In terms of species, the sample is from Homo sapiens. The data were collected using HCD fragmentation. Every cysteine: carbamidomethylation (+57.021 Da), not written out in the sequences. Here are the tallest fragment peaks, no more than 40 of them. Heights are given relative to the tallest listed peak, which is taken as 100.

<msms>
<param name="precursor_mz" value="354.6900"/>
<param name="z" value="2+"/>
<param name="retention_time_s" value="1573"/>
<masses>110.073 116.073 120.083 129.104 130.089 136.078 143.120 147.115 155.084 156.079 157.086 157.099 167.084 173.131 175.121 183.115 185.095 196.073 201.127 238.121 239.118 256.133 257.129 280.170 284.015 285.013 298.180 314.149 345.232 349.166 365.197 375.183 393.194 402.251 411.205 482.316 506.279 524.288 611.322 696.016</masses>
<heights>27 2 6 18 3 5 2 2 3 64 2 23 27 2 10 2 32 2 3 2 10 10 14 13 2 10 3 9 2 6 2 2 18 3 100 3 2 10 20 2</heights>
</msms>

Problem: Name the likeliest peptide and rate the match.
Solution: PSLPGTH
Confidence: 99%

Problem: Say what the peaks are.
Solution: 110.07 (imm H) | 155.08 (int(PG)) | 156.08 (y(1)+) | 157.10 (a(2)+) | 167.08 (b(2)-H2O+) | 173.13 (int(SL-CO)) | 183.12 (int(SL-H2O)) | 185.10 (b(2)+) | 201.13 (int(SL)) | 238.12 (int(PGT-H2O)) | 239.12 (y(2)-H2O+) | 256.13 (int(PGT)) | 257.13 (y(2)+) | 280.17 (b(3)-H2O+) | 298.18 (b(3)+) | 314.15 (y(3)+) | 393.19 (y(4)-H2O+) | 411.21 (y(4)+) | 506.28 (y(5)-H2O+) | 524.29 (y(5)+) | 611.32 (y(6)+)

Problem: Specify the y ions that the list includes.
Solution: y1, y2, y3, y4, y5 and y6.

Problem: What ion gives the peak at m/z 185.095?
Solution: What appears at m/z 185.095 is b(2)+, namely the first 2 residues (PS), charge 1+.

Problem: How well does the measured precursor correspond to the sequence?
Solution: Expected m/z 354.6874; deviation +7.3 ppm.

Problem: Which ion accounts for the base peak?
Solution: That peak, m/z 411.205, is y(4)+: the last 4 residues (PGTH), charge 1+.